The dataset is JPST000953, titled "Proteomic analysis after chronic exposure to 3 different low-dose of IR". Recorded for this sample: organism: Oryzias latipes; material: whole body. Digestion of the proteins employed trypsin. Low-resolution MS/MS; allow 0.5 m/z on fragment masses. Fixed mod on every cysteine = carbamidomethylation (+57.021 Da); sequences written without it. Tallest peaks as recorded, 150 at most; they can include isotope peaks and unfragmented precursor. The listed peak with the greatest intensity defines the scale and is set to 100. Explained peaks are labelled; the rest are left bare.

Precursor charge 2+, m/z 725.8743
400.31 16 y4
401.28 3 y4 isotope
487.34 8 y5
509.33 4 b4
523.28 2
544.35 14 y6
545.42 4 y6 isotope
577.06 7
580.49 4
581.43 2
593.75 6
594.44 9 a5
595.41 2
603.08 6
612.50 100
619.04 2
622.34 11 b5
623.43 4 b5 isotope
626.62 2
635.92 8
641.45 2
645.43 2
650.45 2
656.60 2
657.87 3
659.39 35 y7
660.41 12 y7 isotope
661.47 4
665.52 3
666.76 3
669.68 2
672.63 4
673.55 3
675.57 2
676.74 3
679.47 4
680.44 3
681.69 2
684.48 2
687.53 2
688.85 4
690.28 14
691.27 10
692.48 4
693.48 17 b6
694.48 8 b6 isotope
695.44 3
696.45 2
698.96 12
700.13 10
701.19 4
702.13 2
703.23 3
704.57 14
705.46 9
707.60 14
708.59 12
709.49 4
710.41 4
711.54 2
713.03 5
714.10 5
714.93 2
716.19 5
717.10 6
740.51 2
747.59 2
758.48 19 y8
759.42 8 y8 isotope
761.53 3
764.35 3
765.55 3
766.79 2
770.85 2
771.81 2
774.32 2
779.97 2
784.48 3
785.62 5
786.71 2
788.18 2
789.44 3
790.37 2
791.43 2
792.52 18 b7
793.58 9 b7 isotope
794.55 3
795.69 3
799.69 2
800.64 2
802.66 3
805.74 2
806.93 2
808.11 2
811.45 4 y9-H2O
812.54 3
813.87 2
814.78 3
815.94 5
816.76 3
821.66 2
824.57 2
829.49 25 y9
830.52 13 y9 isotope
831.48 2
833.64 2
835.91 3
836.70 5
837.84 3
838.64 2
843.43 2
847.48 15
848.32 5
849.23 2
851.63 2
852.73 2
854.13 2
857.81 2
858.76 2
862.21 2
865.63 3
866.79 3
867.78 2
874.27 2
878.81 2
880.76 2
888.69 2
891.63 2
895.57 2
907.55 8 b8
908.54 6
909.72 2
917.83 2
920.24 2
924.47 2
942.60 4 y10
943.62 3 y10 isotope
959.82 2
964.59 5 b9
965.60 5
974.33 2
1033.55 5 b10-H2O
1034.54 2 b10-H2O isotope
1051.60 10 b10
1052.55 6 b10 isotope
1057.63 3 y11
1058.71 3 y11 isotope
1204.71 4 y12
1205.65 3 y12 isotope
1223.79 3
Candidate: VFFDIAVDGSPAGR - 0.99
PTMs: none; Calculated monoisotopic mass: 1449.7252 Da; Precursor mass error: +6.1 ppm; Matched intensity: 36%; Bond coverage: 9 of 13; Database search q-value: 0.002